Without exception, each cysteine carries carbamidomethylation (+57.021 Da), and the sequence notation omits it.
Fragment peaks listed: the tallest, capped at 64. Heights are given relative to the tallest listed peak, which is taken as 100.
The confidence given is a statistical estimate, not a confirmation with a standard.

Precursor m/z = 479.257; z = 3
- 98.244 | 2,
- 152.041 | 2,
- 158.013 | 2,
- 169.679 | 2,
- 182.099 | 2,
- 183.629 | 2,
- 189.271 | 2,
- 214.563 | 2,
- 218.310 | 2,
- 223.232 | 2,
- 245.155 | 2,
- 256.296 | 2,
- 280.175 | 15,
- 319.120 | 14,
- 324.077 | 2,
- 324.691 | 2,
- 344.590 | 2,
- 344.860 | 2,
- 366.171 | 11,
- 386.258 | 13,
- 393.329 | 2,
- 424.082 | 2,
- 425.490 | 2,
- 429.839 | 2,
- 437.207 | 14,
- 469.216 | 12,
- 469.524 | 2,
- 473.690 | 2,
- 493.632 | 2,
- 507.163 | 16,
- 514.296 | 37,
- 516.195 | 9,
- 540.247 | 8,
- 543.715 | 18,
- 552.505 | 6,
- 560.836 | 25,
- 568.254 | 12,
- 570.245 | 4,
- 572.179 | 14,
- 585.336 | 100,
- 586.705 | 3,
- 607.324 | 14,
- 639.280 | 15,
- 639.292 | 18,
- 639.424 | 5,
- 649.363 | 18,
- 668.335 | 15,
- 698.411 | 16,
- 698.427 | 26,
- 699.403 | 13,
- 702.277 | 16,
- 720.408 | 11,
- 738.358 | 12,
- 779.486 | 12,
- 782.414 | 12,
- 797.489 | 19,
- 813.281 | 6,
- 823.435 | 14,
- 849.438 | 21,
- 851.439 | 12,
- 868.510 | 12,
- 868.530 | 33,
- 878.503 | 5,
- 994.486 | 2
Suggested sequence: AMDLHAVLAELPR (favoured, 70%)
Neutral mass: 1434.749 Da
Marked peaks: [(514.296, "y4"), (568.254, "b5"), (585.336, "y5"), (639.292, "b6"), (698.427, "y6"), (738.358, "b7"), (779.486, "y7-H2O"), (797.489, "y7"), (851.439, "b8"), (868.530, "y8")]

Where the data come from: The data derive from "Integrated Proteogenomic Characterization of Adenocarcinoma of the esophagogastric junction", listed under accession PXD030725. The sample was obtained from Homo sapiens. Experimental condition: material: esophagogastric junction tissue. Proteolysis: trypsin. MS used: autoflex.